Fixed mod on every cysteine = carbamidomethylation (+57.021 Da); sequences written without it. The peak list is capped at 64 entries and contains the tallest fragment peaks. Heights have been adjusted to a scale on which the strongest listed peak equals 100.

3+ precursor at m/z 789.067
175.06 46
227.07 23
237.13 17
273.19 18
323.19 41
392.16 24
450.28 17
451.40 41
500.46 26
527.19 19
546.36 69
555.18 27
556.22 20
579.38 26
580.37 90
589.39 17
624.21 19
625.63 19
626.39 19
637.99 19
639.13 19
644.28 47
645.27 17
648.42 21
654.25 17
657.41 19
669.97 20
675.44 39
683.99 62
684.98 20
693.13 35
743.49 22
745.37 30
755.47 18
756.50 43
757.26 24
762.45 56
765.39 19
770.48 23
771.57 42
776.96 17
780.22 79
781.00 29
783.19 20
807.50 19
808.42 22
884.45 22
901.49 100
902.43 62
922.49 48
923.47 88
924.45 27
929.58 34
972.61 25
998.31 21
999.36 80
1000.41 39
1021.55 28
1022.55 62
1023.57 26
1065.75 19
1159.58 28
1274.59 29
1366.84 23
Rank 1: K[Label:13C(6)15N(2)]K[Label:13C(6)15N(2)]LELDGEK[Label:13C(6)15N(2)]ETAPEEPGS[Phospho]PAK[Label:13C(6)15N(2)]
Match confidence: high, 99%
Chemical formula: C73[13C]24H162N17[15N]8O39P
Cleavages seen: 8 of 20
Protein: Beta-adducin (ADD2, P35612)
Residues: 575-595
Observed mass: 2364.179 Da
Order not shown by the fragments: L3-D6, G7-E8, E10-T11, P13-E15, P16-S18, P19-K21
Fragment annotation: 323.19 -> y3, 644.28 -> y6, 999.36 -> y9, 500.46 -> y9²⁺, 273.19 -> b2, 743.49 -> b6, 929.58 -> b8, 1065.75 -> b9, 648.42 -> b11²⁺, 1366.84 -> b12, 683.99 -> b12²⁺, 392.16 -> y4-H3PO4, 546.36 -> y6-H3PO4, 884.45 -> y8-H2O, 669.97 -> y13-H3PO4²⁺, 998.31 -> y19-H3PO4²⁺, 1021.55 -> b19-H3PO4²⁺, 626.39 -> y6-H2O or b17³⁺, 756.50 -> precursor-H3PO4³⁺, 645.27 -> y6 M+1, 1000.41 -> y9 M+1

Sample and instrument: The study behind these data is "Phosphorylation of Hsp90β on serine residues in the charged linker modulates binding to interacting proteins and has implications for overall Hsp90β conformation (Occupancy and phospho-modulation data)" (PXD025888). The sample is from Homo sapiens. Acquisition was done on Orbitrap Fusion. Fragment masses are of low resolution, good to about 0.5 m/z.